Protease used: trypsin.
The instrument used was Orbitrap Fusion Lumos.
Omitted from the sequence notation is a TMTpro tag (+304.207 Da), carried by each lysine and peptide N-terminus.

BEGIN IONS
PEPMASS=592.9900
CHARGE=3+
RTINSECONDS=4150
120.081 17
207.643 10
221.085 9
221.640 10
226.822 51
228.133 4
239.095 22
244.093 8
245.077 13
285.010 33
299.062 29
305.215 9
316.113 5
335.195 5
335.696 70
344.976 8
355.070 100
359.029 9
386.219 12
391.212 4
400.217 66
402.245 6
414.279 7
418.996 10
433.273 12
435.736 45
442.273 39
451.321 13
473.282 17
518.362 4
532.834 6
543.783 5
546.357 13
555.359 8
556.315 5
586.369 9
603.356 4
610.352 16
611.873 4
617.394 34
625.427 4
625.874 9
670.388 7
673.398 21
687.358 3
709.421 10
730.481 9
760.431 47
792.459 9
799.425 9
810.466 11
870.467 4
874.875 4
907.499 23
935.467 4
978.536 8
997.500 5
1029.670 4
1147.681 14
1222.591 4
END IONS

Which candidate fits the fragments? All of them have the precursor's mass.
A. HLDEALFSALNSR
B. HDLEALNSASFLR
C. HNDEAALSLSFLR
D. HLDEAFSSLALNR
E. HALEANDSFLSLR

D = HLDEAFSSLALNR.

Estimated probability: 99%
Fragment annotation: 402.245 [y3]; 473.282 [y4]; 586.369 [y5]; 673.398 [y6]; 760.431 [y7]; 907.499 [y8]; 978.536 [y9]; 442.273 [b1]; 221.640 [b1 2+]; 555.359 [b2]; 670.388 [b3]; 335.696 [b3 2+]; 799.425 [b4]; 400.217 [b4 2+]; 870.467 [b5]; 435.736 [b5 2+]; 391.212 [b4-H2O 2+]; 543.783 [b7-H2O 2+]; 414.279 [a1]; 228.133 [internal LN]; 245.077 [internal DE]; 316.113 [internal DEA]; 120.081 [imm(F)]; 305.215 [tag ion]